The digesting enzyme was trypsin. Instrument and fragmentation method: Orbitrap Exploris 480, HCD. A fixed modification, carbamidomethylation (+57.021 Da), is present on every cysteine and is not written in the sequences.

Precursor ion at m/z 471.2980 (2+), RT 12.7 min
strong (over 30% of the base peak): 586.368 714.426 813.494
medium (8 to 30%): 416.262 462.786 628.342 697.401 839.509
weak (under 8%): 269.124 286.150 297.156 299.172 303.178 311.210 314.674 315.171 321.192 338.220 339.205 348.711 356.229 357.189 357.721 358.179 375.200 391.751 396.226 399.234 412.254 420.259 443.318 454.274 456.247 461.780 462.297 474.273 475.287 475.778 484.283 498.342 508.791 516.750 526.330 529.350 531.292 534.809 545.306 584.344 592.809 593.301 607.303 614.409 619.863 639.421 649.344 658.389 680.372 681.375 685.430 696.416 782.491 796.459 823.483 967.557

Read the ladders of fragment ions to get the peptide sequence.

Neutral precursor mass: 940.581 Da, from m/z 471.2980 at charge 2+.

y ladder as read from the C-terminus, with water plus a proton (19.018) as the base:
y2 303.178: +284.160 = a gap that could be Q + R
y3 416.262: +113.084 = L/I
y4 529.350: +113.088 = L/I
y5 586.368: +57.018 = G
y6 714.426: +128.058 = Q
y7 813.494: +99.068 = V
From the final y ion to the full peptide (MH+): 128.09 = K

The b-ion series, read from the N-terminus, with a start of 1.007 (one proton):
b(n) 356.229: +355.222 = a gap that this step does not resolve
b(n) 526.330: +170.101 = a gap that could be A + V, or G + L/I
b(n) 639.421: +113.091 = L/I
Going from the last b ion to the whole peptide (MH+ minus water): 284.16 = a gap that could be Q + R

Sequence with mass gaps: KVQGLL<gap 284.160>. Any L could be I.

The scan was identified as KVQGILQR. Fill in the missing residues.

284.160 Da is QR, whose residues add up to 284.160.
Peptide mass: 940.582 Da (calculated).

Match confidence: 99%
Peak assignments: y2-NH3 = 286.150, internal QGI = 299.172, y2 = 303.178, b6-H2O++ = 311.210, b3-H2O = 338.220, b3-NH3 = 339.205, b3 = 356.229, y6++ = 357.721, b4-NH3 = 396.226, y3-NH3 = 399.234, internal QGIL = 412.254, y3 = 416.262, precursor-H2O++ = 462.297, precursor-NH3++ = 462.786, a5 = 498.342, b5 = 526.330, y4 = 529.350, y5 = 586.368, b6 = 639.421, y6-NH3 = 697.401, y6 = 714.426, y7 = 813.494